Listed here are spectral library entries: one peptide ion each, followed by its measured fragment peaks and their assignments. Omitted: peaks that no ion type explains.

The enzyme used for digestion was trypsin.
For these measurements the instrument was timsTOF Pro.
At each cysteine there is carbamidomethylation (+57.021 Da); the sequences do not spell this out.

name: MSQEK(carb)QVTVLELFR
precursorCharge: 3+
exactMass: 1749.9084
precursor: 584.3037
mass_to_charge: [322.18,324.14,329.12,418.24,429.20,435.27,476.17,564.31,629.27,647.27,677.39,715.35,757.33,758.31,758.45,775.33,776.46,877.50,957.44,976.56,1257.73]
rel: [0.364,0.072,0.067,0.089,0.172,0.188,0.089,0.508,0.083,0.083,1.000,0.075,0.087,0.330,0.069,0.343,0.741,0.395,0.076,0.212,0.087]
label: ["y2","b5++","b3-H2O","y3-NH3","int. QEK(carb)","y3","b4","y4","b5-H2O","b5","y5","b12++","b6-H2O","b6-NH3","y6-H2O","b6","y6","y7","b8-H2O","y8","y10-H2O"]
Conf.: very likely

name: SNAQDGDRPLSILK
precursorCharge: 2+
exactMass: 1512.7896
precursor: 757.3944
mass_to_charge: [401.17,460.30,562.25,562.75,571.27,648.35,656.86,670.44,688.24,748.39,826.54,998.59,1113.61,1141.52,1254.60]
rel: [0.286,0.161,0.159,0.574,0.302,0.166,1.000,0.284,0.266,0.613,0.617,0.842,0.254,0.568,0.560]
label: ["b4","y4","b11-H2O++","b11-NH3++","b11++","y12-NH3++","y12++","y6","b7","p-H2O++","y7","y9","y10","b11","b12"]
Conf.: near certain

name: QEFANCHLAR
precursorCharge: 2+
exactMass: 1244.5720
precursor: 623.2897
mass_to_charge: [240.10,328.67,387.16,388.15,496.29,614.28,614.78,656.33,770.36,824.37,841.40,988.47,1117.51]
rel: [0.095,0.077,0.118,0.299,0.230,0.592,1.000,0.479,0.688,0.101,0.458,0.290,0.101]
label: ["b2-H2O","y5++","b3-H2O","b3-NH3","y4","p-H2O++","p-NH3++","y5","y6","y7-NH3","y7","y8","y9"]
Conf.: near certain